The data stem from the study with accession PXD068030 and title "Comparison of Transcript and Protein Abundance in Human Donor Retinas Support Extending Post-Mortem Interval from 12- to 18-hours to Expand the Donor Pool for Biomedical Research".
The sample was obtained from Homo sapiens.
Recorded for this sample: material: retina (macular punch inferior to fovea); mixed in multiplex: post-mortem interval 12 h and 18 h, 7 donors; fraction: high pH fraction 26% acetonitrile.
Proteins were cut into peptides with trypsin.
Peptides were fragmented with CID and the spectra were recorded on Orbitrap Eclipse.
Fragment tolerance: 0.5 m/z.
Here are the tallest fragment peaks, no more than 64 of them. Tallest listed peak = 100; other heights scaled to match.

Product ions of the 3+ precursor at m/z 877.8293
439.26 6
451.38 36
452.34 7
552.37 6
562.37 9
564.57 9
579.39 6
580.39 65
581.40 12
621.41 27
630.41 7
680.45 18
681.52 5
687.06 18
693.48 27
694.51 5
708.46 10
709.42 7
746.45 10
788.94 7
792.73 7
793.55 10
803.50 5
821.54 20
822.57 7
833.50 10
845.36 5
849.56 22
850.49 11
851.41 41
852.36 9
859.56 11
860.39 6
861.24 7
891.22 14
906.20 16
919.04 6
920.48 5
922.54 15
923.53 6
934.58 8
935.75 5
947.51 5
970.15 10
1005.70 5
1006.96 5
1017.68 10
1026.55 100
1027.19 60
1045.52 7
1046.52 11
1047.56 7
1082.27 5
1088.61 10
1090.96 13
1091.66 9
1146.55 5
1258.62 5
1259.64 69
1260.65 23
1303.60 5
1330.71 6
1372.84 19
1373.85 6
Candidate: (tmtpro)-ESSDQPPTIPVEILQLEK(tmtpro), firm
Formula: C105[13C]14H197N23[15N]4O38; Calculated monoisotopic mass: 2630.4664 Da; Error: -0.1 ppm; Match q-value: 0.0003; Source protein: Glutathione S-transferase C-terminal domain-containing protein (GSTCD, Q8NEC7); Protein positions: 164-181; Order taken from the database: E1-Q5, P10-I13
Annotation: {"451.38": "y1", "580.39": "y2", "693.48": "y3", "821.54": "y4", "934.58": "y5", "1372.84": "y9", "687.06": "y9²⁺", "891.22": "y13²⁺", "851.41": "b5", "1045.52": "b7", "1146.55": "b8", "1259.64": "b9", "630.41": "b9²⁺", "849.56": "b13²⁺", "906.20": "b14²⁺", "970.15": "b15²⁺", "1026.55": "b16²⁺", "562.37": "y2-H2O", "803.50": "y4-H2O", "621.41": "b9-H2O²⁺", "1017.68": "b16-H2O²⁺", "1082.27": "b17-H2O²⁺", "920.48": "a6", "833.50": "b5-H2O or y12-H2O²⁺", "452.34": "y1 M+1", "581.40": "y2 M+1", "694.51": "y3 M+1", "822.57": "y4 M+1", "852.36": "b5 M+1", "935.75": "y5 M+1", "1260.65": "b9 M+1", "1373.85": "y9 M+1"}